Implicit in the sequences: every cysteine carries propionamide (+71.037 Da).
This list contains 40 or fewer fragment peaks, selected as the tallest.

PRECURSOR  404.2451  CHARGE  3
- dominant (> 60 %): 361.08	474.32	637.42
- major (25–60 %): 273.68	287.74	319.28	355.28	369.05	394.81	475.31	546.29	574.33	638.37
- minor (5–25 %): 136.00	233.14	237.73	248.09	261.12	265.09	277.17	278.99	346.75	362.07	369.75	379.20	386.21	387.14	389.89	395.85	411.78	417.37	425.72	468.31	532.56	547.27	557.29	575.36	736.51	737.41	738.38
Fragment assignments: 248.09: y2+; 361.08: y3+; 474.32: y4+; 237.73: y4++; 637.42: y5+; 736.51: y6+; 468.31: y8++; 532.56: y9++; 355.28: y9+++; 574.33: b5+; 287.74: b5++; 737.41: b6+; 425.72: b7++; 557.29: b5-NH3+; 319.28: y5++ or a3+; 369.05: y6++ or b6++; 136.00: imm. Y; 362.07: y3+ isotope; 575.36: b5+ isotope; 638.37: y5+ isotope; 738.38: b6+ isotope
Rank 1: FKAQVYILTK
Match probability: 0.99
PTMs: none
Molecular formula: C59H95N13O14
Explained intensity: 69%
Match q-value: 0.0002

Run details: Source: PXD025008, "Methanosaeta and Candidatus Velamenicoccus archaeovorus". Experimental condition: run type: fraction series; organism: Methanosaeta and Candidatus Velamenicoccus archaeovorus (enrichment culture); material: cells; medium: methanogenic medium with limonene as carbon source; extract: 10 000 S pellet (10kS cells); fraction: gel slice 02. Protease for the digest: trypsin. Fragment spectra were generated by CID and measured on LTQ Orbitrap Velos. Expect fragment mass errors of up to 0.5 m/z.